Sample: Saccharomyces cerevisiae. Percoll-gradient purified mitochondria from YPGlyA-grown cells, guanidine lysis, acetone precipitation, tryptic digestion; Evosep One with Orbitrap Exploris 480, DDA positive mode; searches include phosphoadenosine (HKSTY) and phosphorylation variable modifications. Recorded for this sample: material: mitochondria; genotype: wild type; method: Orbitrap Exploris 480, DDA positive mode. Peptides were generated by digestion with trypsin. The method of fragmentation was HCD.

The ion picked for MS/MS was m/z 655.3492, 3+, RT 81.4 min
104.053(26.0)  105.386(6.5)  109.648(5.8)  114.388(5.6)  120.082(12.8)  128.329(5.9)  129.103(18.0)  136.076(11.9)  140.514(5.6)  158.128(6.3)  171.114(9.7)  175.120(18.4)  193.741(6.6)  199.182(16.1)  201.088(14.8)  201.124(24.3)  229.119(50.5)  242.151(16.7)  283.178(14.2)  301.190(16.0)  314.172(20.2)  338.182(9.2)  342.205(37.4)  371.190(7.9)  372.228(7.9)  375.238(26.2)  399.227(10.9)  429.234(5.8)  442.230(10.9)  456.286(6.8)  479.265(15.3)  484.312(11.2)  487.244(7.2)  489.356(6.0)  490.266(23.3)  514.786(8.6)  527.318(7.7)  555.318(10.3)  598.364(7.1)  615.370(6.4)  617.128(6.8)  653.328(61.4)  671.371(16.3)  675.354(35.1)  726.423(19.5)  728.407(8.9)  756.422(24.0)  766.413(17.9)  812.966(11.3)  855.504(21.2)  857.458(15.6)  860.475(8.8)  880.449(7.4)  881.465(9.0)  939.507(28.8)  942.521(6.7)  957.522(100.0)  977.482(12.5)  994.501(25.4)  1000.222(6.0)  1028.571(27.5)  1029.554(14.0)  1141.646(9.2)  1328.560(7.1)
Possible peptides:
1) KEILNQMLNNLYDSIR (prob. 0.99)
Explained intensity: 28% | Cleavages seen: 11 of 15 | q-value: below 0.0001 | Taxon: Saccharomyces cerevisiae
What each peak is: 104.053 is imm M, 136.076 is imm Y, 175.120 is y(1), 375.238 is y(3), 429.234 is b(7)^2+, 484.312 is b(4), 490.266 is y(4), 598.364 is b(5), 653.328 is y(5), 726.423 is b(6), 766.413 is y(6), 857.458 is b(7), 880.449 is y(7), 977.482 is y(8)-NH3, 994.501 is y(8)